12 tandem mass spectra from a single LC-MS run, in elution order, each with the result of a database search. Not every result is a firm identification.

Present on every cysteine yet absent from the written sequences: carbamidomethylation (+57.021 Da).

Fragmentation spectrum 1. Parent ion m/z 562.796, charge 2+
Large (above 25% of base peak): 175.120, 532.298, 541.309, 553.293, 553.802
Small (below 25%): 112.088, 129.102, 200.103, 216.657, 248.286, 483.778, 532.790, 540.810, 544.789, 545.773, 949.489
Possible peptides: no peptide assigned
Observed mass: 1123.577 Da

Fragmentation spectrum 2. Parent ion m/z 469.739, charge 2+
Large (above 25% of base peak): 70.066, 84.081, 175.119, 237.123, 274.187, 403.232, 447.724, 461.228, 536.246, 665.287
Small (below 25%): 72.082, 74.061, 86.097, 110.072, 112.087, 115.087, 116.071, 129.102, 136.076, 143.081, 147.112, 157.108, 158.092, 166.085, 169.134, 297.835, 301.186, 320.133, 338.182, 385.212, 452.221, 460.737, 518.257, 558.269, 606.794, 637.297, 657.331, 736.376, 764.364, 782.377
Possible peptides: {"TYRDEVR": "medium, 75%"}
Observed mass: 937.463 Da
Annotated peaks:
72.082	Imm-V
74.061	a1
112.087	Imm-R-NH3
136.076	Imm-Y
157.108	y1-H2O
158.092	y1-NH3
175.119	y1
237.123	a2
274.187	y2
403.232	y3
460.737	precursor-H2O(2+)
461.228	precursor-NH3(2+)
518.257	y4
536.246	b4
637.297	a5
657.331	y5-NH3
665.287	b5
764.364	b6

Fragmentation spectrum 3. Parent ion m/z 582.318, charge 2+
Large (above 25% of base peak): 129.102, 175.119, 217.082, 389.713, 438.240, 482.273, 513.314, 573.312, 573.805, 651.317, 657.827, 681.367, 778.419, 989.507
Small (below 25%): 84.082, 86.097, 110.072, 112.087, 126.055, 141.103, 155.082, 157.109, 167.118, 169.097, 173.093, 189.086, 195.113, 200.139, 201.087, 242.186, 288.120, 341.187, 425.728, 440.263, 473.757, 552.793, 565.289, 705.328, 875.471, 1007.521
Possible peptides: {"RPANPDGPLAR": "medium, 65%"}
Observed mass: 1162.621 Da
Annotated peaks:
86.097	Imm-L/I
112.087	Imm-R-NH3
157.109	y1-H2O
175.119	y1
513.314	y5
573.312	precursor-H2O(2+)
573.805	precursor-NH3(2+)
651.317	b6
989.507	b10
1007.521	y10

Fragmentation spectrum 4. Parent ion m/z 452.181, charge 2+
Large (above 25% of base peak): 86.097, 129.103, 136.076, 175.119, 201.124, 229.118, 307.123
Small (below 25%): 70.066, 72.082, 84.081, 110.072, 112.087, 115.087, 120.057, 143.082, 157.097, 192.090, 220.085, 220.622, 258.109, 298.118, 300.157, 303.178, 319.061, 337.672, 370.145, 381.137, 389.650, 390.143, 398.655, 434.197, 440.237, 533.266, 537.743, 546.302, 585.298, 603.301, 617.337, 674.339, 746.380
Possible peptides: none found
Observed mass: 902.347 Da

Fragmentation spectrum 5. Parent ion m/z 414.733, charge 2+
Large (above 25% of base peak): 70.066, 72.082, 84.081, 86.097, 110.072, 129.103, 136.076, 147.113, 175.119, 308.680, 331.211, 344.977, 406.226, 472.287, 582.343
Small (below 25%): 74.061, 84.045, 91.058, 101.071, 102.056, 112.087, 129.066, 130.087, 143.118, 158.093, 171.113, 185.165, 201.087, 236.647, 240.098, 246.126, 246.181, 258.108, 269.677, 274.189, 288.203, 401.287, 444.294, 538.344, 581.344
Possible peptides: {"EQVPISR": "very low, 30%"}
Observed mass: 827.451 Da
Annotated peaks:
70.066	Imm-P
72.082	Imm-V
84.045	Imm-E-H2O
86.097	Imm-L/I
101.071	Imm-Q
102.056	a1
112.087	Imm-R-NH3
158.093	y1-NH3
175.119	y1
236.647	y4(2+)
240.098	b2-H2O
258.108	b2
406.226	precursor-NH3(2+)
472.287	y4

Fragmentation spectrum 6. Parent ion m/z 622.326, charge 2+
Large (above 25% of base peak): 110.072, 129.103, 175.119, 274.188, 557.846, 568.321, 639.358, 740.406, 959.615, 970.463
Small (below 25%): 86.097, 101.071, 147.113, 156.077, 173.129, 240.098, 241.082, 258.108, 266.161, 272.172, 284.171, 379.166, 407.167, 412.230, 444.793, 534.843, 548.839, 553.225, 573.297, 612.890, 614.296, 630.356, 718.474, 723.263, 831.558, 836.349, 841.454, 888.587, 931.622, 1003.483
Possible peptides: {"RDVAGDAAVDVR": "very low, 25%"}
Observed mass: 1242.637 Da
Annotated peaks:
175.119	y1
258.108	internal DAA
274.188	y2
614.296	b6
630.356	y6
970.463	b10
Likely interfering peptide: RVLLHVLGAHK (2+), giving y1 147.113, y2 284.171, y4 412.230, b6 718.474, b7 831.558, b9 959.615

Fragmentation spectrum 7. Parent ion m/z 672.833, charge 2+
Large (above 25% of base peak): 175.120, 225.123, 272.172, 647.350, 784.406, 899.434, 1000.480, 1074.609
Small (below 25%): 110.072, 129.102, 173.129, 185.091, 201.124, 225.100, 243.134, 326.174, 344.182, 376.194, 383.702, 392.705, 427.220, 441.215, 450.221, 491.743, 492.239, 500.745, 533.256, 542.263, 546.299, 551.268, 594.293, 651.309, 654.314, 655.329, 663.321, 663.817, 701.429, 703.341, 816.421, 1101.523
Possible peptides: not identified
Observed mass: 1343.651 Da

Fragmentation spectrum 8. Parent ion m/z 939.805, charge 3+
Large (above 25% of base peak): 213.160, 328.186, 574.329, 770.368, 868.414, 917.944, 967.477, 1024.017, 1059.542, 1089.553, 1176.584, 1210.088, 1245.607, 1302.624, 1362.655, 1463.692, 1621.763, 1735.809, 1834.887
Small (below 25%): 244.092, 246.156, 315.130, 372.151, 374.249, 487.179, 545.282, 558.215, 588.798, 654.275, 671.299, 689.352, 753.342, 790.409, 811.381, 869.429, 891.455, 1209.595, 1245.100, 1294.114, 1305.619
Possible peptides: no confident match
Observed mass: 2816.393 Da
Several fragments fit a peptide of similar m/z: LVDAGNEALVVNGTTGESPTTTDAEKAR (3+), giving b2 213.160, y2 246.156, b3 328.186, y3 374.249, y5 574.329, b8 770.368, y7 790.409, y8 891.455, y10 1089.553, y11 1176.584, y13 1362.655, y14 1463.692, y16 1621.763, y17 1735.809, y18 1834.887

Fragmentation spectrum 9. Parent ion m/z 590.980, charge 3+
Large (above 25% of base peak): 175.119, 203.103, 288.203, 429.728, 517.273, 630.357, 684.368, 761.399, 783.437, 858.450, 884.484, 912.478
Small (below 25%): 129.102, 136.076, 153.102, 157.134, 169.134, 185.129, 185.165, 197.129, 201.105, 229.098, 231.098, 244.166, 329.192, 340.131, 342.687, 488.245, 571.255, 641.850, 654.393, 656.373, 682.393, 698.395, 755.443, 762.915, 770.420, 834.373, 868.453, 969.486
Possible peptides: not identified
Observed mass: 1769.918 Da

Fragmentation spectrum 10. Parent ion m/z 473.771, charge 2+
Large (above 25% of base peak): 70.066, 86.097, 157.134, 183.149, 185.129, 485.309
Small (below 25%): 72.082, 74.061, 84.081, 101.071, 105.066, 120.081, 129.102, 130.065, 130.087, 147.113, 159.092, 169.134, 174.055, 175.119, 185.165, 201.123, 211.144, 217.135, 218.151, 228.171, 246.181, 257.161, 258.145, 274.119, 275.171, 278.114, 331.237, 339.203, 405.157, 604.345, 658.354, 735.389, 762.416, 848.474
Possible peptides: {"PLMSWIAK picked at isotope +1": "fairly high, 85%"}
Modified residues: none | Molecular formula: C45H72N10O10S | Observed mass: 945.527 Da (M+1 peak) | Residues the ladder does not order: S4-W5
Annotated peaks:
70.066	Imm-P
84.081	Imm-K-NH3
86.097	Imm-L/I
129.102	y1-H2O
130.087	y1-NH3
147.113	y1
159.092	Imm-W
183.149	a2
201.123	y2-NH3
211.144	b2
218.151	y2
331.237	y3
604.345	y5
735.389	y6
848.474	y7

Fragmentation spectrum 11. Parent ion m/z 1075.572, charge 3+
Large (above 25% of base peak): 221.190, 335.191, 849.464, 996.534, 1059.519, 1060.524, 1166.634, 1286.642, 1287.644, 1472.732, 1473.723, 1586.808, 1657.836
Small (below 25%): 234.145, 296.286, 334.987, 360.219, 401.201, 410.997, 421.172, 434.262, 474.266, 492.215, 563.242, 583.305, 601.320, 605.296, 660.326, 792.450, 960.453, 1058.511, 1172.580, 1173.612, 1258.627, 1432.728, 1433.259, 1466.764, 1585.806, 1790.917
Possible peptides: unidentified
Observed mass: 3223.694 Da

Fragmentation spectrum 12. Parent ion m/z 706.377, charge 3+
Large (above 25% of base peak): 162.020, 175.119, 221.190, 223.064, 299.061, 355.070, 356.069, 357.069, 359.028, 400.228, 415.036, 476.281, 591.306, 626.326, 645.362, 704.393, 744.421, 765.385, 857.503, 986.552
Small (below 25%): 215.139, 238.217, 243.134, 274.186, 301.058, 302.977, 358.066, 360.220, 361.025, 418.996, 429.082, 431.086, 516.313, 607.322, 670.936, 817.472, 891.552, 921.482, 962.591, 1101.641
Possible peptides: unknown
Observed mass: 2116.109 Da

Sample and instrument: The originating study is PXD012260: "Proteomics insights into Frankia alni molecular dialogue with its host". The sample is from Frankia alni ACN14a. Peptides were generated by digestion with trypsin. Instrument of acquisition: Q Exactive.